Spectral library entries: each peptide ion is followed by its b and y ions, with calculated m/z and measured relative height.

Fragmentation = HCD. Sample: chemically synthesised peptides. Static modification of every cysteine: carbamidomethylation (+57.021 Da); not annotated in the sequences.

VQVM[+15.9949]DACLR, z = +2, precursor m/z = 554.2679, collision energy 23
175.119|3.8 <y1>;
228.134|72.9 <b2>;
288.203|2.4 <y2>;
327.203|14.8 <b3>;
440.704|28.1 <y7²⁺>;
448.234|5.7 <y3>;
474.238|3.3 <b4>;
504.734|22.0 <y8²⁺>;
519.271|7.0 <y4>;
589.265|2.5 <b5>;
634.298|13.7 <y5>;
781.333|34.9 <y6>;
880.402|100.0 <y7>

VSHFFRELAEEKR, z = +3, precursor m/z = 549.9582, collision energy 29
175.119|19.1 <y1>;
187.108|9.4 <b2>;
281.153|0.6 <y4²⁺>;
303.214|26.4 <y2>;
316.672|1.4 <y5²⁺>;
324.167|15.3 <b3>;
373.214|1.9 <y6²⁺>;
387.706|2.6 <b6²⁺>;
432.257|3.9 <y3>;
452.227|4.6 <b7²⁺>;
471.235|3.6 <b4>;
508.769|8.7 <b8²⁺>;
515.786|5.3 <y8²⁺>;
544.288|43.1 <b9²⁺>;
561.299|6.4 <y4>;
589.320|36.2 <y9²⁺>;
608.809|4.5 <b10²⁺>;
632.336|11.1 <y5>;
662.854|100.0 <y10²⁺>;
673.330|8.0 <b11²⁺>;
731.383|48.1 <y11²⁺>;
737.378|2.4 <b12²⁺>;
745.420|2.2 <y6>;
774.900|35.6 <y12²⁺>;
874.463|1.6 <y7>;
903.447|0.7 <b7>;
1016.531|0.7 <b8>;
1216.611|1.0 <b10>

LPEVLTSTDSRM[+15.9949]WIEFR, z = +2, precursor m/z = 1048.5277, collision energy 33
175.119|42.1 <y1>;
211.144|18.8 <b2>;
322.187|100.0 <y2>;
340.187|34.2 <b3>;
439.255|33.2 <b4>;
552.339|16.3 <b5>;
570.785|20.8 <y8²⁺>;
750.393|11.0 <y5>;
956.494|22.2 <b9>;
1140.562|10.3 <y8>

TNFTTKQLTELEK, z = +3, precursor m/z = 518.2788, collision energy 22
147.113|0.8 <y1>;
216.098|13.4 <b2>;
276.155|0.4 <y2>;
310.169|1.0 <y5²⁺>;
347.182|0.6 <b6²⁺>;
363.166|1.8 <b3>;
366.711|0.7 <y6²⁺>;
389.239|1.0 <y3>;
411.211|1.0 <b7²⁺>;
430.740|1.0 <y7²⁺>;
464.214|0.6 <b4>;
467.753|1.3 <b8²⁺>;
494.787|1.1 <y8²⁺>;
518.277|100.0 <b9²⁺>;
518.282|100.0 <y4>;
545.311|4.7 <y9²⁺>;
565.262|0.6 <b5>;
582.798|0.4 <b10²⁺>;
595.835|12.6 <y10²⁺>;
619.330|6.6 <y5>;
639.340|0.5 <b11²⁺>;
669.369|37.0 <y11²⁺>;
693.357|0.8 <b6>;
726.391|5.1 <y12²⁺>;
732.414|2.5 <y6>;
821.415|0.8 <b7>;
860.472|1.1 <y7>;
934.499|0.2 <b8>

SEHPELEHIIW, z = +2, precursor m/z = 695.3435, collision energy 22
205.097|18.4 <y1>;
217.082|3.5 <b2>;
318.181|20.9 <y2>;
354.141|18.0 <b3>;
480.215|19.1 <b8²⁺>;
536.757|55.1 <b9²⁺>;
587.306|21.8 <y9²⁺>;
593.299|100.0 <b10²⁺>;
959.422|11.6 <b8>;
1036.546|19.5 <y8>;
1072.506|23.0 <b9>;
1185.590|8.7 <b10>

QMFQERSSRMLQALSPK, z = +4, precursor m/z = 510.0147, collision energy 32
147.113|12.2 <y1>;
244.166|35.5 <y2>;
260.106|1.2 <b2>;
322.192|0.7 <y6²⁺>;
331.198|8.8 <y3>;
407.175|1.1 <b3>;
444.282|3.1 <y4>;
458.594|5.8 <y12³⁺>;
501.608|22.1 <y13³⁺>;
508.247|0.7 <b12³⁺>;
515.319|6.2 <y5>;
522.305|1.0 <y9²⁺>;
544.295|50.2 <y14³⁺>;
565.821|1.5 <y10²⁺>;
593.317|100.0 <y15³⁺>;
609.337|2.6 <y11²⁺>;
630.982|1.9 <b16³⁺>;
636.998|15.0 <y16³⁺>;
643.377|5.5 <y6>;
687.388|1.1 <y12²⁺>;
697.837|2.9 <b11²⁺>;
797.385|2.0 <b13²⁺>;
897.443|0.7 <b15²⁺>

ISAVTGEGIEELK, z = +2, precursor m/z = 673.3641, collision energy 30
147.113|12.3 <y1>;
201.123|35.0 <b2>;
260.197|6.5 <y2>;
272.160|32.6 <b3>;
371.229|15.7 <b4>;
389.239|5.1 <y3>;
472.277|4.9 <b5>;
488.253|6.1 <y9²⁺>;
518.282|8.2 <y4>;
529.298|2.0 <b6>;
537.787|3.6 <y10²⁺>;
573.306|7.0 <y11²⁺>;
631.366|3.5 <y5>;
658.341|2.2 <b7>;
688.388|18.4 <y6>;
817.430|8.0 <y7>;
874.452|51.9 <y8>;
957.489|3.0 <b10>;
975.499|100.0 <y9>;
1074.568|21.4 <y10>;
1145.605|25.0 <y11>;
1232.637|18.7 <y12>